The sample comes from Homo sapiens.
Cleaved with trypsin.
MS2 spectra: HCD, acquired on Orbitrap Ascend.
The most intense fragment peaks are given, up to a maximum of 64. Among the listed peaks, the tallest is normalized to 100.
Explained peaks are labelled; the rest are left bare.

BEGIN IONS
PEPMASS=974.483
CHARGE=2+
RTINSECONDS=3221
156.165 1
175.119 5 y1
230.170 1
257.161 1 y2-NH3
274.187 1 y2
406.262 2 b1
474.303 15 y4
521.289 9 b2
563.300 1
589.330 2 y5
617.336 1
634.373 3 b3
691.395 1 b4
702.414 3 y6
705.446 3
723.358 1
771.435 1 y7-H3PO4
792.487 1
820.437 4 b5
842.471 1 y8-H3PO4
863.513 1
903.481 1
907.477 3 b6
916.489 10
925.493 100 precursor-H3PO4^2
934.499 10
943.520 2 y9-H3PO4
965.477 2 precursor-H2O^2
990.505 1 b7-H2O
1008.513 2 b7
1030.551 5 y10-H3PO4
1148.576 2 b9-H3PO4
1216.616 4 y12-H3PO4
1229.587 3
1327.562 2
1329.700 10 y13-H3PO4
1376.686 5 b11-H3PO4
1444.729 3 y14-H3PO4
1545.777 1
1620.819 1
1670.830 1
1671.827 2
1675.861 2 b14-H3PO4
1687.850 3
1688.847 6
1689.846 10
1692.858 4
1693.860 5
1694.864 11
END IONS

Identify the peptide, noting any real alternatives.
1. [TMTpro]-TDLGESTAS[Phospho]LDSIVR - confident

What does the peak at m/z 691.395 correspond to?
m/z 691.395, ion b4, the first 4 residues (TDLG), charge 1+.

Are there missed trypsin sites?
No.

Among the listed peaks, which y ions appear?
y1, y2, y4, y5 and y6.

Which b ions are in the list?
b1, b2, b3, b4, b5, b6 and b7.